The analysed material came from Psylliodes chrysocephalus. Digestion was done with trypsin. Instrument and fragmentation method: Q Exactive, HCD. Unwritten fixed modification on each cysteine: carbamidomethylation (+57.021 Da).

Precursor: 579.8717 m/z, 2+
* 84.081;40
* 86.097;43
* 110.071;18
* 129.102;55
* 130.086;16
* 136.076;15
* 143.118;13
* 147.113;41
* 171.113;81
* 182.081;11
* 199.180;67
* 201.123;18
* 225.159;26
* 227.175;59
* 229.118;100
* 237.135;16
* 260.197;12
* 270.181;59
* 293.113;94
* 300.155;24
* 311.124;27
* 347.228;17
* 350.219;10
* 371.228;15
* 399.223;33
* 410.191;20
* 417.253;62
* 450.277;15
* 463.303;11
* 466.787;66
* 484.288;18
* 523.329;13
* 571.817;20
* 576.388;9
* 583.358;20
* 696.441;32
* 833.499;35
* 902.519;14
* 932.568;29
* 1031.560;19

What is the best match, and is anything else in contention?
LIVHLVHSLK
P(correct): 99%

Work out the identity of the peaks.
84.081 = Imm-K-NH3 | 86.097 = Imm-L/I | 110.071 = Imm-H | 129.102 = y1-H2O | 130.086 = y1-NH3 | 147.113 = y1 | 199.180 = a2 | 201.123 = int(SL) | 227.175 = b2 | 237.135 = int(VH) | 260.197 = y2 | 347.228 = y3 | 350.219 = int(IVH) | 417.253 = y7^2+ | 450.277 = b8^2+ | 463.303 = b4 | 466.787 = y8^2+ | 484.288 = y4 | 523.329 = y9^2+ | 576.388 = b5 | 583.358 = y5 | 696.441 = y6 | 833.499 = y7 | 932.568 = y8

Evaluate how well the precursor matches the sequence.
By calculation the m/z is 579.8715, which means an error of +0.3 ppm.

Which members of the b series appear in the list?
b2, b4, b5 and b8.

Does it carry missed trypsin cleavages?
No, none.